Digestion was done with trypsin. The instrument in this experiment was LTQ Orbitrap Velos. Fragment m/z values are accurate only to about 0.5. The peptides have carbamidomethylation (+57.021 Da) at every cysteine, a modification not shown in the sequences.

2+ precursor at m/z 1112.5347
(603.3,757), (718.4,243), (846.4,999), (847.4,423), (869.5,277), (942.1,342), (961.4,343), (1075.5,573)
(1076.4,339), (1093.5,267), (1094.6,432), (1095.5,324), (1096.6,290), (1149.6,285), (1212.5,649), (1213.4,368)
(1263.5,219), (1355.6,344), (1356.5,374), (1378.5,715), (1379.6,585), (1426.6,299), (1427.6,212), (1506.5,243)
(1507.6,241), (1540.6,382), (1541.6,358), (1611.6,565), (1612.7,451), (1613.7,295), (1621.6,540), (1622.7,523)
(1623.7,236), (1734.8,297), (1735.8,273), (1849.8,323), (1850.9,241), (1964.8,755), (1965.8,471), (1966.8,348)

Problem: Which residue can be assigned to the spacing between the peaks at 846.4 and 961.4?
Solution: The gap equals 115.0 and corresponds to aspartate (D), which has a residue mass of 115.0.

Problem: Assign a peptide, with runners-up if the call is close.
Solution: VLESAIANAE[Methyl]HNDGADIDDLK
Match confidence: 0.90

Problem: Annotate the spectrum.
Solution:
603.3 → y5+
718.4 → y6+
846.4 → y8+
961.4 → y9+
1075.5 → y10+
1212.5 → y11+
1355.6 → y12+
1426.6 → y13+
1540.6 → y14+
1611.6 → y15+
942.1 → y18++
869.5 → b9+
1149.6 → b11+
1263.5 → b12+
1378.5 → b13+
1506.5 → b15+
1621.6 → b16+
1734.8 → b17+
1849.8 → b18+
1964.8 → b19+
847.4 → y8+ M+1
1076.4 → y10+ M+1
1213.4 → y11+ M+1
1379.6 → b13+ M+1
1427.6 → y13+ M+1
1507.6 → b15+ M+1
1541.6 → y14+ M+1
1612.7 → y15+ M+1
1622.7 → b16+ M+1
1735.8 → b17+ M+1
1850.9 → b18+ M+1
1965.8 → b19+ M+1